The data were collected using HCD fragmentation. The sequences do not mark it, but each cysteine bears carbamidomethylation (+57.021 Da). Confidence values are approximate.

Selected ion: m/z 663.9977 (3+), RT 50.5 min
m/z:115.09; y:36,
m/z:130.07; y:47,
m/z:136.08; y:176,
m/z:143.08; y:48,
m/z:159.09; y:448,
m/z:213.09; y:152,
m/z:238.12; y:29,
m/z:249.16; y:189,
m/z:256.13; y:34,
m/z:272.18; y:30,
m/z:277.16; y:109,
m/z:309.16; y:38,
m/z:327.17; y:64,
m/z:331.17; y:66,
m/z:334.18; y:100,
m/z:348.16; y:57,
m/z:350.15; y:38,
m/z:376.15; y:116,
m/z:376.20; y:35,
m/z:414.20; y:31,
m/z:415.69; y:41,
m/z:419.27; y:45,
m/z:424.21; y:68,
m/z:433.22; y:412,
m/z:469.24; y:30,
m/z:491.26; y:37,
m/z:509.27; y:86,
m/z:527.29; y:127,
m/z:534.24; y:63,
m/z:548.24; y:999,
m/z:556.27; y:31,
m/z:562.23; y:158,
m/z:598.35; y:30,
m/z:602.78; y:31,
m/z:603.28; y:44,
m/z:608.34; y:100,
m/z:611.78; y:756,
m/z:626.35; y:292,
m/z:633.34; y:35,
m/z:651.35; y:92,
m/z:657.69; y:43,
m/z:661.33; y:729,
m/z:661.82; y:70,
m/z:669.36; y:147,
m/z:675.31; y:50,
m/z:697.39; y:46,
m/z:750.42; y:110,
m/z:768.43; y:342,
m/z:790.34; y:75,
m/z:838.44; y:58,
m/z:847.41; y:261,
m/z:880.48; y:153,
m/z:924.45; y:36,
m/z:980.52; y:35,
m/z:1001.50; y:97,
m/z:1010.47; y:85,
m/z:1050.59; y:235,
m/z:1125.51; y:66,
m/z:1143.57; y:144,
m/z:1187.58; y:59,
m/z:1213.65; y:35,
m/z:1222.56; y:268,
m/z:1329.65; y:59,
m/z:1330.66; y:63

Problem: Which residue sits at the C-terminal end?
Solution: R, arginine.

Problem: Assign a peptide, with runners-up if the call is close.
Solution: AAPGTASLVPDYWIDGSNR
Confidence: firm

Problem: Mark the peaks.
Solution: a2 115.09, Imm-Y 136.08, b2 143.08, Imm-W 159.09, int(PD) 213.09, int(PGT-H2O) 238.12, int(PGT) 256.13, int(APGT) 327.17, y6++ 331.17, int(YW) 350.15, int(PDY) 376.15, y3 376.20, int(PGTAS) 414.20, y7-NH3++ 415.69, y7++ 424.21, y4 433.22, b6 469.24, int(PGTASL) 527.29, y5 548.24, b7 556.27, int(PDYW) 562.23, y10-H2O++ 602.78, y10-H2O++ 13C 603.28, y10++ 611.78, b8-H2O 651.35, y6 661.33, b8 669.36, int(PDYWI) 675.31, b9-H2O 750.42, b9 768.43, int(PDYWID) 790.34, y7 847.41, y17++ 924.45, y8 1010.47, b12 1143.57, y10 1222.56, b13 1329.65, b13 13C 1330.66

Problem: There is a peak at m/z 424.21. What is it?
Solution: The ion y7++ gives the peak at m/z 424.21; it corresponds to the last 7 residues (WIDGSNR), charge 2+.

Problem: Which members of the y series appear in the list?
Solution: y3, y4, y5, y6, y7, y8, y10 and y17.